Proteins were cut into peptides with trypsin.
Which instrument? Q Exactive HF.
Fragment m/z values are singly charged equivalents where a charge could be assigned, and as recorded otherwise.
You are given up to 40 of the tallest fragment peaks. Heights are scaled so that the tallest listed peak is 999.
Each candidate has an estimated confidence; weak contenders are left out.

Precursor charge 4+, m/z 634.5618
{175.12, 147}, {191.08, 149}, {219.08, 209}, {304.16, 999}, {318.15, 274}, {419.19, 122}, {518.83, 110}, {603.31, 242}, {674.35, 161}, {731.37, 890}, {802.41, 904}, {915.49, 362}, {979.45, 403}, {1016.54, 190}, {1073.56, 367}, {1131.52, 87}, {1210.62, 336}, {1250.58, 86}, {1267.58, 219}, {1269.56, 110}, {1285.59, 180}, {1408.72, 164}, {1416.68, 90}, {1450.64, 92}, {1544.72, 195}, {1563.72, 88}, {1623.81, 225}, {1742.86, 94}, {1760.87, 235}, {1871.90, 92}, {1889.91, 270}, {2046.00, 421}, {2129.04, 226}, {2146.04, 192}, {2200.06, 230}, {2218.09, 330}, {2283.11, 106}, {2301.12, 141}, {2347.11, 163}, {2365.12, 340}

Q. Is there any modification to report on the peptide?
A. Yes, it has oxidation on M3.

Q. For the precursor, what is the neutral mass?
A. Computed: 2534.218 Da. Method: (m/z − 1.00728) × 4.

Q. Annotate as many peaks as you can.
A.
175.12: y1
304.16: y2
419.19: y3
603.31: y5
674.35: y6
731.37: y7
802.41: y8
915.49: y9
1016.54: y10
1073.56: y11
1210.62: y12
1408.72: y14
1623.81: y16
1760.87: y17
1889.91: y18
2218.09: y22
2365.12: y23
318.15: b3
2046.00: b21
1742.86: y17-H2O
1871.90: y18-H2O
2129.04: y21-H2O
2200.06: y22-H2O
2301.12: y23-CH4SO
2347.11: y23-H2O
191.08: int(M(ox)A-CO)
219.08: int(M(ox)A)

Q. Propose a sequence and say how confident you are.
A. {"GIM(ox)ATGVEHTNPTHGTLAGAIADER": "confident"}